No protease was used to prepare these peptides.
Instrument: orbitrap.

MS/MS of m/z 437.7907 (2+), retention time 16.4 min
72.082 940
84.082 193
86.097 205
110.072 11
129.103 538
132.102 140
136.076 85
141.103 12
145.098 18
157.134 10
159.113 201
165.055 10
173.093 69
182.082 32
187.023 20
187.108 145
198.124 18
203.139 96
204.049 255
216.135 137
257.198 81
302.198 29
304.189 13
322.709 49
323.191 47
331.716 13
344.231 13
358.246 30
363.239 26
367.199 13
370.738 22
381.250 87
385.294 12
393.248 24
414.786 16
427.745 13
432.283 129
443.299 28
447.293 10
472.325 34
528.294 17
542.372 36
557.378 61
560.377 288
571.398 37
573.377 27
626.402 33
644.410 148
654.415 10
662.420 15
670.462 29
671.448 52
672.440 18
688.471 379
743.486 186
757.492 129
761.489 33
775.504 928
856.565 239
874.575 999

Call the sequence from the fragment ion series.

The 2+ precursor at m/z 437.7907 corresponds to a neutral mass of 873.567 Da.

y ladder as read from the C-terminus, with water plus a proton (19.018) as the base:
y1 132.102: +113.084 = L/I
y2 203.139: +71.037 = A
y3 304.189: +101.050 = T
y4 432.283: +128.094 = K
y5 560.377: +128.094 = K
y6 688.471: +128.094 = K
y7 775.504: +87.033 = S
How far from the last y ion to MH+? 99.07 = V

In the b series, reading runs from the N-terminus and begins at a proton (1.007):
b2 187.108: +186.101 = a gap, perhaps S + V
b4 443.299: +256.191 = maybe K + K
b5 571.398: +128.099 = K
b6 672.440: +101.042 = T
b7 743.486: +71.046 = A
Step from the last b ion to MH+ less water: 113.08 = L/I

Matched peptide: VSKKKTAL. Calculated mass: 873.565 Da. Note that the steps do not separate L from I.

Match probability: 0.99
Matched peaks: 132.102 y1, 203.139 y2, 304.189 y3, 432.283 y4, 560.377 y5, 688.471 y6, 775.504 y7, 187.108 b2, 443.299 b4, 571.398 b5, 672.440 b6, 743.486 b7, 542.372 y5-18, 670.462 y6-18, 671.448 y6-17, 757.492 y7-18, 363.239 b7-18(2+), 159.113 a2, 874.575 precursor, 145.098 TA-28 internal, 173.093 TA internal, 198.124 SK-18 internal, 216.135 SK internal, 257.198 KK internal, 344.231 SKK internal, 358.246 KKT internal, 385.294 KKK internal, 472.325 SKKK internal, 72.082 immonium V, 84.082 immonium K-17, 86.097 immonium L/I